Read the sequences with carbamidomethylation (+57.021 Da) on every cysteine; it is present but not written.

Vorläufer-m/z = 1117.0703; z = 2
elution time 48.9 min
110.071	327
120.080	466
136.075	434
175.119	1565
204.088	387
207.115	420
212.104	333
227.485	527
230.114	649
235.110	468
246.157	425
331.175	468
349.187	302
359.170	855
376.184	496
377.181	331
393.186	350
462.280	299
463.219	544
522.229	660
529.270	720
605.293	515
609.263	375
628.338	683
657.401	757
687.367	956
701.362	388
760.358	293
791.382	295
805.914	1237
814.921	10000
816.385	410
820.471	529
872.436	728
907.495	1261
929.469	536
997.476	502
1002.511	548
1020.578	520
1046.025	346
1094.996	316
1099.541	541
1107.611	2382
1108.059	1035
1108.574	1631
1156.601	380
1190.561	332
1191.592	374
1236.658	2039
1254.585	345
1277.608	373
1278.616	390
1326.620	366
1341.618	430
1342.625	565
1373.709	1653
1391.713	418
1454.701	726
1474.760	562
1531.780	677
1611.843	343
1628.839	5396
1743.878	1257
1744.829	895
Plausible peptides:
- AASFLDPGTHESLSYGQLLAR (near certain)
Modifications: none
Monoisotopic mass: 2232.1175 Da
Mass error: +3.8 ppm
Bond coverage: 16 of 20
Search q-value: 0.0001
Protein's organism: Bos taurus
Order not shown by the fragments: G16-L19
Marked peaks:
110.071	327 immonium H
120.080	466 immonium F
136.075	434 immonium Y
175.119	1565 y1
204.088	387 ?
207.115	420 ?
212.104	333 b3-18
227.485	527 ?
230.114	649 b3
235.110	468 ?
246.157	425 y2
331.175	468 ?
349.187	302 a4
359.170	855 b4-18
376.184	496 internal FLD
377.181	331 b4
393.186	350 internal PGTH
462.280	299 ?
463.219	544 internal SFLD
522.229	660 internal PGTHE
529.270	720 ?
605.293	515 b6
609.263	375 internal PGTHES
628.338	683 ?
657.401	757 y6
687.367	956 y12^2+
701.362	388 ?
760.358	293 ?
791.382	295 ?
805.914	1237 y15-18^2+
814.921	10000 y15^2+
816.385	410 ?
820.471	529 y7
872.436	728 y16^2+
907.495	1261 y8
929.469	536 ?
997.476	502 b10
1002.511	548 y18^2+
1020.578	520 y9
1046.025	346 y19^2+
1094.996	316 ?
1099.541	541 ?
1107.611	2382 y10
1108.059	1035 precursor-18^2+
1108.574	1631 ?
1156.601	380 ?
1190.561	332 ?
1191.592	374 ?
1236.658	2039 y11
1254.585	345 ?
1277.608	373 ?
1278.616	390 ?
1326.620	366 b13
1341.618	430 ?
1342.625	565 ?
1373.709	1653 y12
1391.713	418 ?
1454.701	726 ?
1474.760	562 y13
1531.780	677 y14
1611.843	343 ?
1628.839	5396 y15
1743.878	1257 y16
1744.829	895 ?

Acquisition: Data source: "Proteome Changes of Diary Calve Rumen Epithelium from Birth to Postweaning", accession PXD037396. In terms of species, the sample is from Bos taurus. Conditions of this sample: strain: Holstein; material: rumen epithelium. The protease here was trypsin. Fragmentation by HCD; spectra measured on Q Exactive HF.